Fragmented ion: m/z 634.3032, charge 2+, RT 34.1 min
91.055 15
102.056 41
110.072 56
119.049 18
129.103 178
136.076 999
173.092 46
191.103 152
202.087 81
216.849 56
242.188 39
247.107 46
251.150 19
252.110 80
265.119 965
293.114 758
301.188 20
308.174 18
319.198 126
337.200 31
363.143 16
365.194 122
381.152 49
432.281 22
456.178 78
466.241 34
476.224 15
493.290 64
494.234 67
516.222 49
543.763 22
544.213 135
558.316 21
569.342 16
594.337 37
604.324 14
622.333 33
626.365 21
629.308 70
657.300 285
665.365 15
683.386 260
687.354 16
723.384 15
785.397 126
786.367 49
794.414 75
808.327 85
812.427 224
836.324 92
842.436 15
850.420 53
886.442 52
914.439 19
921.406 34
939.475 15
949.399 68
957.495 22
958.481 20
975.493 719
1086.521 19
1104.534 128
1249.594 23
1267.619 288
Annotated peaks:
| m/z | ion |
|---|---|
| 191.103 | y2 |
| 319.198 | y3 |
| 432.281 | y4 |
| 569.342 | y5 |
| 626.365 | y6 |
| 683.386 | y7 |
| 812.427 | y8 |
| 975.493 | y9 |
| 1104.534 | y10 |
| 293.114 | b2 |
| 456.178 | b3 |
| 836.324 | b7 |
| 949.399 | b8 |
| 173.092 | y2-H2O |
| 301.188 | y3-H2O |
| 794.414 | y8-H2O |
| 1086.521 | y10-H2O |
| 543.763 | y10-H2O²⁺ |
| 265.119 | a2 |
| 808.327 | a7 |
| 921.406 | a8 |
| 242.188 | IK internal |
| 251.150 | HI internal |
| 252.110 | GGH internal |
| 308.174 | GHI internal |
| 365.194 | GGHI internal |
| 381.152 | EGGH internal |
| 102.056 | immonium E |
| 110.072 | immonium H |
| 136.076 | immonium Y |
Potential peptides:
  YEYEGGHIKTA | 0.99
Calculated monoisotopic mass: 1266.5881 Da | Matched intensity: 73% | Bonds covered: 9 of 10 | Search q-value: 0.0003 | Organism: Homo sapiens | Residues the ladder does not order: T10-A11

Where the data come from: Taxon: Homo sapiens. Protease digestion: not performed. Data were collected on orbitrap.